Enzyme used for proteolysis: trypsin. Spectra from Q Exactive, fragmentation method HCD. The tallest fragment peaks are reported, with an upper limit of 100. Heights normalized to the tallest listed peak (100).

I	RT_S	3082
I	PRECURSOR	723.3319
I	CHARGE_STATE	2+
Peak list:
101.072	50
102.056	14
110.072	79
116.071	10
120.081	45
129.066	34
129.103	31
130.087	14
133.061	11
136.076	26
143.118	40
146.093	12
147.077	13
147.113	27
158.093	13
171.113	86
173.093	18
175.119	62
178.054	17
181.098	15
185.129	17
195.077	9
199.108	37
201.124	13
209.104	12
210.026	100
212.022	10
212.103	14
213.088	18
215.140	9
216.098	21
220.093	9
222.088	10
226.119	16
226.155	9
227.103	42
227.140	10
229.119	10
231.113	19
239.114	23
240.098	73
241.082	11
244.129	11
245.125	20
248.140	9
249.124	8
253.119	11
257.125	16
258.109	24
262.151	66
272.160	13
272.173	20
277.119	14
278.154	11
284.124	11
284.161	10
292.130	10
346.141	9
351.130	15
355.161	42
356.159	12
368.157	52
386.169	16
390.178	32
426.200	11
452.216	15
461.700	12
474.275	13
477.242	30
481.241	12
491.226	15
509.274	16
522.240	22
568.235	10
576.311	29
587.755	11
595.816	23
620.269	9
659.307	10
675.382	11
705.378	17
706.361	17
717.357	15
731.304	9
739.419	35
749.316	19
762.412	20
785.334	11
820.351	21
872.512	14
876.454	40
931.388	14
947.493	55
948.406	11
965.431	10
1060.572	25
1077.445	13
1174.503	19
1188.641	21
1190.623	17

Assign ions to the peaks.
101.072 (immonium Q); 102.056 (immonium E); 110.072 (immonium H); 136.076 (immonium Y); 143.118 (a2); 171.113 (b2); 253.119 (y2); 272.160 (b3); 390.178 (y3); 491.226 (y4); 587.755 (y10(2+)); 620.269 (y5); 731.304 (y6-H2O); 749.316 (y6); 820.351 (y7); 931.388 (y8-NH3); 948.406 (y8); 1077.445 (y9); 1174.503 (y10)

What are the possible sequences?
{"VATPEQAEETHAY": "99%"}

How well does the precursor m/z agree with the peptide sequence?
m/z calculated: 723.3308. Resulting error: +1.5 ppm.